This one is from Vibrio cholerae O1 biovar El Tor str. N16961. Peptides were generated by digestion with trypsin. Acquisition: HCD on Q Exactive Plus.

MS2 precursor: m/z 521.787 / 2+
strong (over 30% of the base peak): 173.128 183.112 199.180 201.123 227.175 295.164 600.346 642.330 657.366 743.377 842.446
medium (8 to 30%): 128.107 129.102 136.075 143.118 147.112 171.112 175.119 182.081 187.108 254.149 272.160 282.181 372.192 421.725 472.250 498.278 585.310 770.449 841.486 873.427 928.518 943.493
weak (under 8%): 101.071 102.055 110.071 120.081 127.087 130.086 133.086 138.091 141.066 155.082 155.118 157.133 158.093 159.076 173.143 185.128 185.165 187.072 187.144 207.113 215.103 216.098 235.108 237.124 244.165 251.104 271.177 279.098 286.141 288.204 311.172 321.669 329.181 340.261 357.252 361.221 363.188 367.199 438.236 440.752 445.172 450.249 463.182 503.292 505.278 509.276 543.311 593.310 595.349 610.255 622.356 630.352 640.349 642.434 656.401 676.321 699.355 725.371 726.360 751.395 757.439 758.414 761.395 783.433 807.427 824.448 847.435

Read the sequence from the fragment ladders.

Converting the precursor at m/z 521.787 (2+) to neutral mass gives 1041.559 Da.

Starting from water plus a proton (19.018), the y series reads from the C-terminus:
y1 175.119: +156.101 = R
y3 361.221: +186.102 = a gap that fits S + V (order open)
y4 498.278: +137.057 = H
y5 585.310: +87.032 = S
y6 642.330: +57.020 = G
y7 743.377: +101.047 = T
y8 842.446: +99.069 = V
y9 943.493: +101.047 = T
Intact peptide (MH+) less the final y ion: 99.07 = V

Together the steps give VTVTGSH(186.102 Da)R, with each open stretch written as its mass.

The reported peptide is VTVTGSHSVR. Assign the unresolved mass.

Gap 186.102 -> SV (186.100)
The whole peptide comes to 1041.557 Da, against 1041.559 measured.

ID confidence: 0.99
Annotation:
m/z 110.071: imm H
m/z 141.066: int(TG-H2O)
m/z 158.093: y(1)-NH3
m/z 159.076: int(TG)
m/z 173.128: a(2)
m/z 175.119: y(1)
m/z 183.112: b(2)-H2O
m/z 187.108: int(SV)
m/z 201.123: b(2)
m/z 282.181: b(3)-H2O
m/z 321.669: y(6)++
m/z 361.221: y(3)
m/z 363.188: y(7)-H2O++
m/z 372.192: y(7)++
m/z 421.725: y(8)++
m/z 472.250: y(9)++
m/z 498.278: y(4)
m/z 585.310: y(5)
m/z 642.330: y(6)
m/z 725.371: y(7)-H2O
m/z 743.377: y(7)
m/z 842.446: y(8)
m/z 943.493: y(9)